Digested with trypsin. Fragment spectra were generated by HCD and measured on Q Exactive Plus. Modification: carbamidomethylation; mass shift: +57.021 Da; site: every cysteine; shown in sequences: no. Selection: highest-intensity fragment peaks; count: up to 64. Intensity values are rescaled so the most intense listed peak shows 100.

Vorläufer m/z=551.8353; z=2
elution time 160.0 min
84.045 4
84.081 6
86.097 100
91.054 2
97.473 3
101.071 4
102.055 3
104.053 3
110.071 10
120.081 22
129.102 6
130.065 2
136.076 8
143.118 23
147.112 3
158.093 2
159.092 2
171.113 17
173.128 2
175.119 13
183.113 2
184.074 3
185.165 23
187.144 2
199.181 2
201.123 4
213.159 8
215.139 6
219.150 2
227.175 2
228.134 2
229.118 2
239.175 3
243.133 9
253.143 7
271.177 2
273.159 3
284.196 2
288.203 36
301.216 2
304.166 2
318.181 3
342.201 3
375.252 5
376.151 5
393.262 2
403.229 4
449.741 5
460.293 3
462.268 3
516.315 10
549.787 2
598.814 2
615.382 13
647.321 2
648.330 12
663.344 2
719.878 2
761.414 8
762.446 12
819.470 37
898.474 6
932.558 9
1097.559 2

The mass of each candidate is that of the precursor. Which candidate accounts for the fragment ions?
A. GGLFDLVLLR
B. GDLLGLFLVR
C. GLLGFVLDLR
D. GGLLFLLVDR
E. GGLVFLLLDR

It's C: GLLGFVLDLR.

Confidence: 0.99
Peak labels:
L/I immonium: 86.10
y7: 819.47
y2: 288.20
a2: 143.12
VL-CO internal: 185.17
F immonium: 120.08
b2: 171.11
y5: 615.38
y1: 175.12
y6: 762.45
y4: 516.32
y8: 932.56
VL internal: 213.16
y3: 403.23
LD-CO internal: 201.12
LGF internal: 318.18
LDL internal: 342.20
y2-NH3: 271.18
GFV internal: 304.17
y1-NH3: 158.09
LD internal: 229.12
b3: 284.20
LL internal: 227.18
LL-CO internal: 199.18